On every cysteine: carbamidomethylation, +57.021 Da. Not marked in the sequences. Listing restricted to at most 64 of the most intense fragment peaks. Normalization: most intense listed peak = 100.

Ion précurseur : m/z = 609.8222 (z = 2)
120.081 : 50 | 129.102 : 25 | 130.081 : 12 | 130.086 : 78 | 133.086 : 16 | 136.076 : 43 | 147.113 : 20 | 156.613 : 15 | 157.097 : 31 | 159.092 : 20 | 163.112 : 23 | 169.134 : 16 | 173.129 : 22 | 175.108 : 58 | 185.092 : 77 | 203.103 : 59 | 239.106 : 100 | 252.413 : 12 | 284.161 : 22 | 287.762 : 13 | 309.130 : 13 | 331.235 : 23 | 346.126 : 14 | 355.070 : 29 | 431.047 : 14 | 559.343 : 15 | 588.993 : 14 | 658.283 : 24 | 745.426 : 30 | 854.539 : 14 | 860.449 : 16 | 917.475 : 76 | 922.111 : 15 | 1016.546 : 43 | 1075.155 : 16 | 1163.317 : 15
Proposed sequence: TTVGDWLDAIK - high
Elemental formula: C55H87N13O18
Precursor mass error: +0.5 ppm
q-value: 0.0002
Protein: Ephrin type-B receptor 3 (EPHB3, P54753)
Organism: Homo sapiens
Neutral mass: 1217.630 Da
Termini: one end was not made by the enzyme
Order taken from the database: L7-D8, A9-I10
What each peak is: y1-NH3 = 130.09; b2-H2O = 185.09; y8 = 917.48; b2 = 203.10; a2 = 175.11; y9 = 1016.55; int. VG = 157.10; y6 = 745.43; y1-H2O = 129.10; y3 = 331.24; b3-H2O = 284.16; immonium W = 159.09; y1 = 147.11; y7 = 860.45; y5 = 559.34

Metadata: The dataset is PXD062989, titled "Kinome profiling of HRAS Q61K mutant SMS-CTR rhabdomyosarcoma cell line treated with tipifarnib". The sample under study is from Homo sapiens. The sample: strain: SMS-CTR; material: rhabdomyosarcoma cell line; genotype: HRAS Q61K mutant; extract: multiplexed kinase inhibitor bead enrichment. Cleaved with trypsin. Instrument: Q Exactive HF; fragmentation: HCD.